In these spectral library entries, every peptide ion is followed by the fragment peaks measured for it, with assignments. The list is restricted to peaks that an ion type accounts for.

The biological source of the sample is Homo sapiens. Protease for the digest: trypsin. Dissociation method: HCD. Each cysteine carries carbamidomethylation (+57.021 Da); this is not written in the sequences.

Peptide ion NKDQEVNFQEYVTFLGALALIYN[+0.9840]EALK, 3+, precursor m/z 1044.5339
120.081 416 immonium F
129.102 172 y1-H2O
130.086 130 y1-NH3
136.076 294 immonium Y
147.113 252 y1
183.113 29 int. VT-H2O
201.124 34 int. VT
240.097 29 int. QE-H2O
242.150 49 int. LGA
244.093 60 int. DQ
258.108 127 int. QE
260.197 119 y2
276.134 52 int. FQ
293.113 34 int. EY
316.114 52 int. N[+0.9840]EA
331.234 268 y3
348.191 32 int. VTF
390.176 63 int. NFQ
405.178 57 int. FQE
421.175 48 int. QEY
429.200 34 int. N[+0.9840]EAL
460.276 374 y4
575.303 643 y5
615.274 41 b5
714.339 59 b6
720.356 54 y6-H2O
738.366 999 y6
851.448 701 y7
956.970 54 b16²⁺
964.535 670 y8
1035.576 550 y9
1148.659 151 y10
1276.718 325 y12
Est. probability: 99%

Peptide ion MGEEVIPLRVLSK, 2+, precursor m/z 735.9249
102.056 66 immonium E
104.054 93 immonium M
129.103 204 y1-H2O
130.087 131 y1-NH3
147.114 215 y1
159.077 27 int. GE-CO
173.130 63 int. LS-CO
183.114 24 int. LS-H2O
183.150 47 int. IP-CO
185.166 37 int. VI-CO
187.072 108 int. GE
189.070 125 b2
201.124 77 int. LS
211.146 39 int. IP
213.161 31 int. VI
216.135 60 y2-H2O
229.119 58 int. EV
234.146 262 y2
259.093 84 int. EE
290.118 29 a3
316.115 168 int. GEE
318.113 183 b3
340.152 24 int. EEV-H2O
347.232 63 y3
358.163 63 int. EEV
367.245 28 int. PLR
415.183 111 int. GEEV
419.162 41 a4
429.147 60 b4-H2O
447.156 209 b4
518.232 94 a5
546.225 164 b5
577.370 48 y10²⁺
602.400 39 y5
631.314 34 a6
641.895 32 y11²⁺
659.308 60 b6
670.404 30 y12²⁺
670.902 46 y12²⁺ M+1
726.918 50 p-H2O²⁺
794.528 46 y7-H2O
795.517 32 y7-NH3
812.539 999 y7
925.625 349 y8
1024.694 137 y9
1124.609 69 b10
1153.744 59 y10
1237.691 70 b11
Est. probability: 99%

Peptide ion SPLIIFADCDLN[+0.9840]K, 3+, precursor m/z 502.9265
120.082 999 immonium F
129.103 186 y1-H2O
130.087 59 y1-NH3
147.114 50 y1
185.093 52 b2
262.142 72 y2
298.178 230 b3
334.141 61 int. FAD
375.227 166 y3
383.267 73 a4
411.261 339 b4
490.253 73 y4
524.347 86 b5
650.286 102 y5
671.410 71 b6
765.312 197 y6
Est. probability: 99%